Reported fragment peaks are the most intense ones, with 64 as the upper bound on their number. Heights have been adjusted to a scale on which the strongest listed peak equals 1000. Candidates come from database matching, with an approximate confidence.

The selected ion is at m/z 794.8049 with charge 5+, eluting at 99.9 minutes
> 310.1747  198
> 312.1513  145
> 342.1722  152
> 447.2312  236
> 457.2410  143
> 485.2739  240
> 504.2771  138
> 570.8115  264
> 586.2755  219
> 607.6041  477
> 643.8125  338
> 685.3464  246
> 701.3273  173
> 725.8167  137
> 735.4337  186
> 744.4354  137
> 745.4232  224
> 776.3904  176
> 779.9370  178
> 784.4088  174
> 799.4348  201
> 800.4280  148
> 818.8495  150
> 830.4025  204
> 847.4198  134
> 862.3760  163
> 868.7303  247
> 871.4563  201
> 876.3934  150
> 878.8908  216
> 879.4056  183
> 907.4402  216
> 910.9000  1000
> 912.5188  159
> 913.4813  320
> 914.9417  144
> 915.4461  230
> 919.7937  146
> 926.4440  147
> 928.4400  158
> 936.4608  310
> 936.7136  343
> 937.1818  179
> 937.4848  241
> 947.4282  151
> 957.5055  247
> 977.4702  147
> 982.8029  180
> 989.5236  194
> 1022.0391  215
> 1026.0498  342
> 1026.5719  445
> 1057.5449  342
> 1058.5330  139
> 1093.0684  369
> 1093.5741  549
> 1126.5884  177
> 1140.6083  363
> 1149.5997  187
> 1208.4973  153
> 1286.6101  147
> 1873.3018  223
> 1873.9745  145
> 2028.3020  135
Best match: NINITKDLLDLLVEAKQEVPSWLENM[Oxidation]AYEHHYK - 0.90
PTMs: oxidation on M26
Formula: C179H277N45O55S
Intensity explained: 31%
Bond coverage: 15 of 32
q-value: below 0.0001
Species: Homo sapiens
Neutral mass: 3968.988 Da
Annotation: {"y2+": 310.17, "b3+": 342.17, "y3+": 447.23, "b10++": 570.81, "y14+++": 607.60, "y11++": 725.82, "b7+": 799.43, "y12++": 818.85, "y13++": 862.38, "y21+++": 868.73, "y6+": 876.39, "y14++": 910.90, "b8+": 912.52, "y7+": 947.43, "b18++": 1026.05, "b10+": 1140.61, "y9+": 1208.50}

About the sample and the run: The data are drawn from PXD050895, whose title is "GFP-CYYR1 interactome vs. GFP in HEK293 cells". The sample under study is from Homo sapiens. Digestion enzyme: trypsin. MS instrument: Q Exactive HF-X | fragmentation: HCD.